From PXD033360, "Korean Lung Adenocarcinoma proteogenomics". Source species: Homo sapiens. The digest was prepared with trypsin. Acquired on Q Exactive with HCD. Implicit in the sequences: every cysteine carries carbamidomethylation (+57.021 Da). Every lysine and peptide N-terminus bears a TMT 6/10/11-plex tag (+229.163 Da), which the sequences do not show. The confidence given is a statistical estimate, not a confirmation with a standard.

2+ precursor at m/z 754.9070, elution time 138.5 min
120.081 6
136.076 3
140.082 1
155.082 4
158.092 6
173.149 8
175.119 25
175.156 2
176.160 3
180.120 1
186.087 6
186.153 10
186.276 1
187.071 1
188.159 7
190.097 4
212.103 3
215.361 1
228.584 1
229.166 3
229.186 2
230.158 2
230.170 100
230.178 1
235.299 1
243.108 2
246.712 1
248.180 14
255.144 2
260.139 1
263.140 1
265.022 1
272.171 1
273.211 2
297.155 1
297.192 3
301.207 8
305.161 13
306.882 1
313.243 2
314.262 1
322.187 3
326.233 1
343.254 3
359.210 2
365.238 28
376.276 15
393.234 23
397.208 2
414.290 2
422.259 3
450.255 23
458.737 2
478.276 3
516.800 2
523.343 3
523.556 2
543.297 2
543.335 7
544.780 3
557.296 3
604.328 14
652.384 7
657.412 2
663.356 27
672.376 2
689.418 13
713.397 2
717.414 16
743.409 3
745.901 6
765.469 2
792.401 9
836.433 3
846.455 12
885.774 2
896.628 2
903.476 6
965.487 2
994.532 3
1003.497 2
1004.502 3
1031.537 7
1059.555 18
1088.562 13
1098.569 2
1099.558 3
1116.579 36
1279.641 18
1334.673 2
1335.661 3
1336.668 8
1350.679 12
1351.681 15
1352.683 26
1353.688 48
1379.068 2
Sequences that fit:
#1 YGPGIEGQGVFR - 0.99
Chemical formula: C66[13C]4H106N17[15N]O19
Theoretical neutral mass: 1507.7986 Da
Intensity explained: 59%
Matched peaks: whole tag 230.170; y11 1116.579; a1 365.238; y6 663.356; y1 175.119; b1 393.234; b2 450.255; y10 1059.555; b5 717.414; b4 604.328; y2-NH3 305.161; a5 689.418; b9 1088.562; b6 846.455; y7 792.401; b8 1031.537; int. GQ 186.087; imm(F) 120.081; b7 903.476; p-H2O^2+ 745.901; y1-NH3 158.092; int. GP 155.082; a2 422.259; y2 322.187; y4 478.276; y11-NH3 1099.558; imm(Y) 136.076; int. GPG 212.103; int. GQG 243.108; int. PGIE 397.208; y11-H2O 1098.569; int. EG 187.071